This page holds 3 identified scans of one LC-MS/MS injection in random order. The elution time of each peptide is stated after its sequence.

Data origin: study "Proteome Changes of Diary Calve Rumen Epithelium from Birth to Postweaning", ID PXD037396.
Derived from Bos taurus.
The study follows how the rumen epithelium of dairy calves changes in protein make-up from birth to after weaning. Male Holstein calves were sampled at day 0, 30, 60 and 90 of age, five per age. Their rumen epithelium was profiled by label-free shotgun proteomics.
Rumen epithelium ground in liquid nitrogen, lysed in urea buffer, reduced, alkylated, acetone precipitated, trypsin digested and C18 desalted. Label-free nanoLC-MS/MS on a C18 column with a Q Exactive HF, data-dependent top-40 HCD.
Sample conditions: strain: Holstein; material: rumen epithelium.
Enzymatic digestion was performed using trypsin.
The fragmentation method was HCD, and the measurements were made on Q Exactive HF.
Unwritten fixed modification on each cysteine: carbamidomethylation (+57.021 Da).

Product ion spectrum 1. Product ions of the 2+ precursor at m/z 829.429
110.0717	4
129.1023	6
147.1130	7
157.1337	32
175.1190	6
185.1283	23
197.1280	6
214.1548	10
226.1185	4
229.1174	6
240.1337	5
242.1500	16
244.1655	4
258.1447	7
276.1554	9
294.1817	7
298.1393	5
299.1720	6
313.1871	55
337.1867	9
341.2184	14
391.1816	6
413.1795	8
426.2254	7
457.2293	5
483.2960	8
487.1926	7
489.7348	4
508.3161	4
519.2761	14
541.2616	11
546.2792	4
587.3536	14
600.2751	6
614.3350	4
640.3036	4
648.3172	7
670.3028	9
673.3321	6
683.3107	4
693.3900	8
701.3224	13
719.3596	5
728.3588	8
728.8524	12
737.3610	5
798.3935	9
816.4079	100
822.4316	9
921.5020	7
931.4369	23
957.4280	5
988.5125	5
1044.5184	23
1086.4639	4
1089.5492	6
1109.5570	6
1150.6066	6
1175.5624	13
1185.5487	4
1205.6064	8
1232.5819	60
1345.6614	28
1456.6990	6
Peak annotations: 129.1023 y(1)-H2O | 147.1130 y(1) | 157.1337 a(2) | 185.1283 b(2) | 214.1548 internal IQ-CO | 229.1174 internal LD | 242.1500 internal IQ | 258.1447 y(2)-H2O | 276.1554 y(2) | 298.1393 internal PAE | 299.1720 internal QLG | 313.1871 b(3) | 391.1816 y(3) | 483.2960 b(5) | 519.2761 y(4) | 541.2616 internal PAEKD | 614.3350 b(6) | 648.3172 y(5) | 670.3028 internal PAEKDE | 673.3321 y(12)++ | 719.3596 y(6) | 728.3588 y(13)-H2O++ | 728.8524 y(13)-NH3++ | 737.3610 y(13)++ | 798.3935 y(7)-H2O | 816.4079 y(7) | 931.4369 y(8) | 1044.5184 y(9) | 1175.5624 y(10) | 1232.5819 y(11) | 1345.6614 y(12) | 1456.6990 y(13)-NH3
Putative peptide: AIQLGMLDPAEKDEK [99%]
tR = 49.8 min

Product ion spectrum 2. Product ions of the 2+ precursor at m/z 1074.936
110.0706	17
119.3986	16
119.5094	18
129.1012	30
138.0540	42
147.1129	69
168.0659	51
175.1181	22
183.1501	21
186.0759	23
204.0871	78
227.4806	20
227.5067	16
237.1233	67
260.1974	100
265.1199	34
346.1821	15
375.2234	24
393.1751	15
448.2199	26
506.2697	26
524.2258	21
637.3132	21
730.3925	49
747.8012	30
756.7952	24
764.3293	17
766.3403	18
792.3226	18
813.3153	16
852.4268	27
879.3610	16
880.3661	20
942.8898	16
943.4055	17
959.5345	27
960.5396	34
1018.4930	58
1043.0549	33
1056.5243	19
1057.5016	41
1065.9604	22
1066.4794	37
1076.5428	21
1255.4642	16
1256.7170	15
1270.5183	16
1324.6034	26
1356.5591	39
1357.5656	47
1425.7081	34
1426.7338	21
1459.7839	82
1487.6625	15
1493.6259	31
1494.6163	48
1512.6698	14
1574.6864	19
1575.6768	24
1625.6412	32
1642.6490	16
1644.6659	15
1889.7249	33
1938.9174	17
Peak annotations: 110.0706 imm(H) | 147.1129 y(1) | 237.1233 a(2) | 260.1974 y(2) | 265.1199 b(2) | 375.2234 y(3) | 393.1751 b(4) | 506.2697 y(4) | 524.2258 b(5) | 637.3132 y(5) | 747.8012 y(12)++ | 756.7952 b(13)++ | 764.3293 a(7) | 766.3403 y(6) | 792.3226 b(7) | 813.3153 y(13)++ | 879.3610 b(8) | 942.8898 y(16)++ | 1255.4642 b(11) | 1270.5183 y(10) | 1357.5656 y(11) | 1494.6163 y(12) | 1625.6412 y(13)
Putative peptide: TYAGMMHSSCQ(+0.98)QEMMDIK [90%] / TYAGMMHSSCQQ(+0.98)EMMDIK [5%]
Too few site-determining ions to place the modification firmly.
tR = 31.9 min

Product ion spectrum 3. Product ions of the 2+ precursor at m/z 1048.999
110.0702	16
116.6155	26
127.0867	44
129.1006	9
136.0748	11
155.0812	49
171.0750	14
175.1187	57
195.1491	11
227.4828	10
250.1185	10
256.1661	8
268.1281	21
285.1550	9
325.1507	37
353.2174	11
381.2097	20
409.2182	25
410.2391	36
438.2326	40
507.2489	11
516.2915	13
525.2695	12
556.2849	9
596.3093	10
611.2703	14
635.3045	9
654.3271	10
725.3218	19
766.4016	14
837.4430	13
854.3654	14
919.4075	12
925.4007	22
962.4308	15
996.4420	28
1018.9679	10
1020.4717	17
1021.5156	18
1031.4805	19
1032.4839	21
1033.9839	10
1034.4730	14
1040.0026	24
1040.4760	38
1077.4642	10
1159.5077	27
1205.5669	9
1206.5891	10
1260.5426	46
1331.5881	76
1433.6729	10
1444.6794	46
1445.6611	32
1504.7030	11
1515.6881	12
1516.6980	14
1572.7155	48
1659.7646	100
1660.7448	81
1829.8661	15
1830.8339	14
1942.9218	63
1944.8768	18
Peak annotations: 127.0867 a(2) | 136.0748 imm(Y) | 155.0812 b(2) | 171.0750 internal P(+15.99)G | 175.1187 y(1) | 250.1185 b(3)-H2O | 256.1661 internal ALA | 268.1281 b(3) | 325.1507 b(4) | 381.2097 internal PP(+15.99)GI | 409.2182 y(3) | 410.2391 a(5) | 438.2326 b(5) | 507.2489 b(6)-H2O | 525.2695 b(6) | 611.2703 y(5) | 635.3045 b(8)-H2O | 725.3218 y(6) | 766.4016 b(9) | 837.4430 b(10) | 854.3654 y(7) | 925.4007 y(8) | 996.4420 y(9) | 1020.4717 y(20)++ | 1040.0026 precursor-H2O++ | 1040.4760 precursor-NH3++ | 1159.5077 y(10) | 1260.5426 y(11) | 1331.5881 y(12) | 1444.6794 y(13) | 1515.6881 y(14) | 1516.6980 y(14) 13C | 1572.7155 y(15) | 1659.7646 y(16) | 1829.8661 y(18) | 1942.9218 y(19)
Putative peptide: GPP(+15.99)GISGALATYAAENSDSFR [85%] / something unlisted [15%]
tR = 49.1 min